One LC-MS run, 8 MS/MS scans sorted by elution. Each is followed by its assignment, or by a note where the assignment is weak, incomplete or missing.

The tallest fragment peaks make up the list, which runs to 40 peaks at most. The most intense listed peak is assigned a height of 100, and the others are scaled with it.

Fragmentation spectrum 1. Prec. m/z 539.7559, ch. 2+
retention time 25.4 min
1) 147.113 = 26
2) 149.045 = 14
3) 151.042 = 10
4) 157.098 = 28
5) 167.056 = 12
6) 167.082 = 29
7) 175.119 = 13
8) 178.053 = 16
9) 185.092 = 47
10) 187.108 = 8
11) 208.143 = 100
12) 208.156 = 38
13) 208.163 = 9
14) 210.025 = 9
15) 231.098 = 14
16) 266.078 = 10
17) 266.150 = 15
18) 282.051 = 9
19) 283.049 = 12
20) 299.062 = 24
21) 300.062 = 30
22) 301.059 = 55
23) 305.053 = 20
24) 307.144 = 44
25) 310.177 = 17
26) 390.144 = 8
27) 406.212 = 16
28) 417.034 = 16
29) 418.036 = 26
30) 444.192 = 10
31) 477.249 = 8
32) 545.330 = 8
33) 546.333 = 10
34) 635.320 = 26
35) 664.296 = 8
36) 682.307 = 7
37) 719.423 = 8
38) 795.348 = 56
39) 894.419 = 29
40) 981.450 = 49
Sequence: PSVC(cam)GTAVC(cam)K
ID confidence: 0.99
Matched intensity: 44%; Backbone bonds with an ion: 8 of 9
Ion assignments:
- y7, 795.348
- y9, 981.450
- b2, 185.092
- y2, 307.144
- y8, 894.419
- b2-H2O, 167.082
- a2, 157.098
- y1, 147.113
- y6, 635.320
- y3, 406.212
- b3-H2O, 266.150
- b4, 444.192
- y4, 477.249
- internal C(cam)GTA, 390.144
- internal SV, 187.108

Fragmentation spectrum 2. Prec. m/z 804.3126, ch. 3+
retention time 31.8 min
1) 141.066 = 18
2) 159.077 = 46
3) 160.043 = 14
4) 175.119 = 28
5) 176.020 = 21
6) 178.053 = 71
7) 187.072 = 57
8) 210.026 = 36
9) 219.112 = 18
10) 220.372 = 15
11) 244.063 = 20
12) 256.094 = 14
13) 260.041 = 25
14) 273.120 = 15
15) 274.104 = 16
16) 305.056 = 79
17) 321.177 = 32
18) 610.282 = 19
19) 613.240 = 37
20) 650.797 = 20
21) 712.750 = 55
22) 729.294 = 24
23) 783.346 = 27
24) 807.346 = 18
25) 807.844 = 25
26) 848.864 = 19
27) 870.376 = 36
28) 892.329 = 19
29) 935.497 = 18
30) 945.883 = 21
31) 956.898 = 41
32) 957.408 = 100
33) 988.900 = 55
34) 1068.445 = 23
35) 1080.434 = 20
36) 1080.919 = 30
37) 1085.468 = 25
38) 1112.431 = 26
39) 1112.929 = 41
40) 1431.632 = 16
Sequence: GESC(cam)SEM(ox)RPC(cam)DQSSGLYC(cam)DR selected as M+1
ID confidence: 0.99
Matched intensity: 54%; Backbone bonds with an ion: 11 of 19
Ion assignments:
- y8, 957.408
- b2, 187.072
- y16^2+, 988.900
- a2, 159.077
- y16-CH4SO^2+, 956.898
- y18^2+ isotope, 1112.929
- y4, 613.240
- y7, 870.376
- y1, 175.119
- y6, 783.346
- y18^2+, 1112.431
- y13^2+ isotope, 807.844
- y9, 1085.468
- y12^2+, 729.294
- y9-NH3, 1068.445
- y18-CH4SO^2+, 1080.434
- y13^2+, 807.346
- b3, 274.104
- y2-NH3, 273.120
- b3-H2O, 256.094

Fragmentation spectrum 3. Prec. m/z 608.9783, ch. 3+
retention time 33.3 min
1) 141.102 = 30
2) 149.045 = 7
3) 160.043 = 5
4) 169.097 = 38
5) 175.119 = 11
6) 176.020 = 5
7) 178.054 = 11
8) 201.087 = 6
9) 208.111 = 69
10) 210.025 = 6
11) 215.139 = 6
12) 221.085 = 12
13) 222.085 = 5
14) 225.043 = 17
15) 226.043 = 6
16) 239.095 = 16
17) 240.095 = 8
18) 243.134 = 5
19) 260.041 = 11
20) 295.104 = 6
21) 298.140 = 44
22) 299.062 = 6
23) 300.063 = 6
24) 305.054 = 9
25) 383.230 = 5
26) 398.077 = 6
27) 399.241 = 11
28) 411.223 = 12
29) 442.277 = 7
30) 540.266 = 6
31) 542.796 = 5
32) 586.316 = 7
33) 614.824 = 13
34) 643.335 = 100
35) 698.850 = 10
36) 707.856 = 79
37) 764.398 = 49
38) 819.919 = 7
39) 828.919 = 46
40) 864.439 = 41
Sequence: PAELEGGSASEGAARPVAR
ID confidence: 0.99
Matched intensity: 72%; Backbone bonds with an ion: 11 of 18; Specificity: one end was not made by the enzyme
Ion assignments:
- y14^2+, 643.335
- y15^2+, 707.856
- y16^2+, 764.398
- y17^2+, 828.919
- b3, 298.140
- y18^2+, 864.439
- b2, 169.097
- a2, 141.102
- y13^2+, 614.824
- b4, 411.223
- y1, 175.119
- y8^2+, 399.241
- y15-H2O^2+, 698.850
- y17-H2O^2+, 819.919
- y4, 442.277
- y12^2+, 586.316
- internal AE, 201.087
- b5, 540.266
- internal EL-CO, 215.139
- y11^2+, 542.796
- internal EL, 243.134
- a4, 383.230

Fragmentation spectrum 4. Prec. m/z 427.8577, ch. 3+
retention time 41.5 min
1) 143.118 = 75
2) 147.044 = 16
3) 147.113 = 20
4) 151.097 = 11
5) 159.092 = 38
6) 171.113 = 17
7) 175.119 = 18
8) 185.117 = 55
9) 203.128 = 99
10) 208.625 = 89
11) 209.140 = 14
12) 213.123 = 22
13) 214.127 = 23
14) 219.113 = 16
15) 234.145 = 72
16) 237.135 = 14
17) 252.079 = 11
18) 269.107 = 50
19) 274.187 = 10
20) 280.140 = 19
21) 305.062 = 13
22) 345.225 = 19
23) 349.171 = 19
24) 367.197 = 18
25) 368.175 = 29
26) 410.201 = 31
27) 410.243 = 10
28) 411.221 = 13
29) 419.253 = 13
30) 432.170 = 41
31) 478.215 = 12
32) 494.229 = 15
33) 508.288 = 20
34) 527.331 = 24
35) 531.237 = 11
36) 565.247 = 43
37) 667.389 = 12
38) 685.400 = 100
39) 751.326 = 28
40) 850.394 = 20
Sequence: YMHVWSEDSK
ID confidence: 0.99
Matched intensity: 30%; Backbone bonds with an ion: 8 of 9
Ion assignments:
- y2, 234.145
- y5, 565.247
- b3, 432.170
- immonium W, 159.092
- internal MHV, 368.175
- y6, 751.326
- y7, 850.394
- y1, 147.113
- y3, 349.171
- y8^2+, 494.229
- y4, 478.215
- b4, 531.237

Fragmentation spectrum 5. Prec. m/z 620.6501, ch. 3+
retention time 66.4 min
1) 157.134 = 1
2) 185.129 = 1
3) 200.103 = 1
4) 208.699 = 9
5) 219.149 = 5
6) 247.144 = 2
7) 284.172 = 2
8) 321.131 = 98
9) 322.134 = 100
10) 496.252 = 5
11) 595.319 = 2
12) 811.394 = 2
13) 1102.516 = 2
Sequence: VFQALAQYQTDVPDHK
ID confidence: 0.90
Matched intensity: 9%; Backbone bonds with an ion: 7 of 15; Specificity: one end was not made by the enzyme
Ion assignments:
- a2, 219.149
- y4, 496.252
- y2, 284.172
- y7, 811.394
- y5, 595.319
- b2, 247.144
- y9, 1102.516
- y3^2+, 200.103

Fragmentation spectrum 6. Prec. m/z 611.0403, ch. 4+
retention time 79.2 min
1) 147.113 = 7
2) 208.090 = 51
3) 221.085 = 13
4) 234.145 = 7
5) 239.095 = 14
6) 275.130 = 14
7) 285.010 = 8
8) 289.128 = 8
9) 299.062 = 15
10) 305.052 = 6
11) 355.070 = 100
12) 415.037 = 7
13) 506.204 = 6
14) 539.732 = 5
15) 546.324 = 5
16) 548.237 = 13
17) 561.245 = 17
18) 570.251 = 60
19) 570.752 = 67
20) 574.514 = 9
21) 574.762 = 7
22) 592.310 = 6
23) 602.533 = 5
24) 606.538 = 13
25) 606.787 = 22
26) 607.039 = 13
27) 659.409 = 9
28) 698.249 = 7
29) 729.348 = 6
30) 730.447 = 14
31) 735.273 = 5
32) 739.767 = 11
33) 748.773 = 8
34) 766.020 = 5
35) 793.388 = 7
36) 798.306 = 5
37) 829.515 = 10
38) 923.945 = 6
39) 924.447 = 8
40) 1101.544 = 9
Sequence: QQNSHGGFSSTQDTVVALQALSK, carrying a calcium ion in place of two protons (+37.947 Da) at an undetermined site
ID confidence: 0.40
Other candidates: anything else, probability 0.60
Ion assignments:
- precursor-NH3^4+, 606.787
- y7, 730.447
- precursor-NH3^4+ isotope, 607.039
- precursor-H2O^4+, 606.538
- y8, 829.515
- y6, 659.409
- y18^2+ isotope, 924.447
- b14-NH3^2+, 748.773
- b5-H2O^2+, 289.128
- y1, 147.113
- b13-NH3^2+, 698.249
- y15^2+, 793.388
- y2, 234.145
- y18^2+, 923.945
- b15-NH3^2+, 798.306
- y5, 546.324

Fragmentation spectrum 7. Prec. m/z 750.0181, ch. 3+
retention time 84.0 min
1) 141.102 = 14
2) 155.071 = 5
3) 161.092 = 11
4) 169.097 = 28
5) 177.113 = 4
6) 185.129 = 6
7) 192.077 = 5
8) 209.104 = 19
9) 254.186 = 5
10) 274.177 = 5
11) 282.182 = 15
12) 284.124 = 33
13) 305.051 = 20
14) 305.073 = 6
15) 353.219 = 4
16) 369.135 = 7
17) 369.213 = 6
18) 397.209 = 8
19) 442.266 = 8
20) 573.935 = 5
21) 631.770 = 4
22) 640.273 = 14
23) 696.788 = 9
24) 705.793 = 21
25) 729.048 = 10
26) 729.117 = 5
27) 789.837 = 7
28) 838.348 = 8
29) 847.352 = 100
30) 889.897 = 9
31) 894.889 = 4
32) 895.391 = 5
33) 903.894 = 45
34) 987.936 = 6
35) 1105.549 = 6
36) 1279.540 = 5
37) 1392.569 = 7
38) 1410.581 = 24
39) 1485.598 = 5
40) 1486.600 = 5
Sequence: AHC(cam)LSEVEHDTMPADLPAIAA
ID confidence: 0.90
Matched intensity: 81%; Backbone bonds with an ion: 9 of 20; Specificity: one end was not made by the enzyme
Ion assignments:
- b15^2+, 847.352
- b16^2+, 903.894
- internal PAD, 284.124
- internal PA, 169.097
- b12, 1410.581
- b12^2+, 705.793
- b2, 209.104
- internal LPA, 282.182
- internal PA-CO, 141.102
- b11^2+, 640.273
- y2, 161.092
- b12-H2O^2+, 696.788
- b15-H2O^2+, 838.348
- internal PADL, 397.209
- y5, 442.266
- b3, 369.135
- b12-H2O, 1392.569
- b14^2+, 789.837
- internal AI, 185.129
- b18^2+, 987.936
- b16-H2O^2+ isotope, 895.391
- b11, 1279.540
- y3, 274.177
- internal PAIA, 353.219
- b16-H2O^2+, 894.889

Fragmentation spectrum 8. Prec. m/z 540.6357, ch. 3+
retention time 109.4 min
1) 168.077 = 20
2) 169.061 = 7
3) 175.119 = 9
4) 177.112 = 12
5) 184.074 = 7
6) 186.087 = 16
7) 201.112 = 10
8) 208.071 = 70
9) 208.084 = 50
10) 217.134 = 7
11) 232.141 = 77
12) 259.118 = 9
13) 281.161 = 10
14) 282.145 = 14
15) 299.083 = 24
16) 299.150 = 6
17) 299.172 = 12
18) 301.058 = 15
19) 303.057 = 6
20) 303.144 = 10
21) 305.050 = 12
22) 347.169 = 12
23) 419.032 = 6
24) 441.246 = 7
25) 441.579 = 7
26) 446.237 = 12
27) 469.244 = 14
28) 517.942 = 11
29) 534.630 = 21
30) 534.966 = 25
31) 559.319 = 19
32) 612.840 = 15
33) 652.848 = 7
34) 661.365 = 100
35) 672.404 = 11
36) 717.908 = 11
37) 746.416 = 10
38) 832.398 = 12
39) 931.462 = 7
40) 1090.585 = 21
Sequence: none found

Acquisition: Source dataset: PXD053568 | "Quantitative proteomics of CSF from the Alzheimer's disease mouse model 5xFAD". Taxonomy: Mus musculus. 5 µL CSF digested with LysC/trypsin in ammonium bicarbonate with deoxycholate, reduced and alkylated, STAGE-tip C18 desalting; EASY-nLC 1000, 120 min gradient, Q Exactive HF, DDA and DIA; label-free quantification. Sample conditions: material: cerebrospinal fluid. Protein cleavage by trypsin. Note that the data were acquired on Q Exactive HF with HCD fragmentation.